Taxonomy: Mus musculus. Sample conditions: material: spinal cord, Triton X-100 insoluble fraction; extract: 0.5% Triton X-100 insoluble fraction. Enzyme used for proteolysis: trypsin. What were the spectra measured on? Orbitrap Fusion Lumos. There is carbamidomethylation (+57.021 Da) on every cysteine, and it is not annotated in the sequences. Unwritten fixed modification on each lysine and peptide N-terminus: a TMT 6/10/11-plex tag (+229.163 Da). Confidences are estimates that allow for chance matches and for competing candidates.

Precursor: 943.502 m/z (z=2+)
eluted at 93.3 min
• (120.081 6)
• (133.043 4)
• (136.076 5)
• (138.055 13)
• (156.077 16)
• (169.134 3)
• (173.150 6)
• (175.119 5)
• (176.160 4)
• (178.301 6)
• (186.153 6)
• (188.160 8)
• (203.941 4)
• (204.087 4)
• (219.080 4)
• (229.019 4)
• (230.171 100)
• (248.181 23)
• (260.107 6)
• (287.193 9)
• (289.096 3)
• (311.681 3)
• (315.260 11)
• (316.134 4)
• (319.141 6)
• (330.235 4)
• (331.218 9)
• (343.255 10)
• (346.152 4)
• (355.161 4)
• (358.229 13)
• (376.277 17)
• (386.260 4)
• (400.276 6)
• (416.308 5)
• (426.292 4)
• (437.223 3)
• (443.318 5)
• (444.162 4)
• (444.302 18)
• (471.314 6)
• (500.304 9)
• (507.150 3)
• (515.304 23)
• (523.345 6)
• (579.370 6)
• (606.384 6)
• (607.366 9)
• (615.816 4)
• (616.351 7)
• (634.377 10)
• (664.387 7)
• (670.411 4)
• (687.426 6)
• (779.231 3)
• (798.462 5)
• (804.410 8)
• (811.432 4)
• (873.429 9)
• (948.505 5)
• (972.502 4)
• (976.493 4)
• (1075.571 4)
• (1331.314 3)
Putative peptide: IGDTVTCVCQFK
Certainty: firm
Mods: only the fixed ones
Monoisotopic mass: 1884.9843 Da
Explained intensity: 42%
Backbone bonds with an ion: 8 of 11
Protein: Tomoregulin-2 (Tmeff2, Q9QYM9)
Residues: 83-94
Order not shown by the fragments: V5-C7, C9-Q10
Peaks accounted for: 120.08 [Imm-F], 133.04 [Imm-C(cam)], 230.17 [whole tag], 315.26 [a1], 343.26 [b1], 376.28 [y1], 400.28 [b2], 515.30 [b3], 523.35 [y2], 616.35 [b4], 634.38 [y3-NH3], 798.46 [b6-H2O], 811.43 [y4], 948.51 [a7], 976.49 [b7], 1075.57 [b8]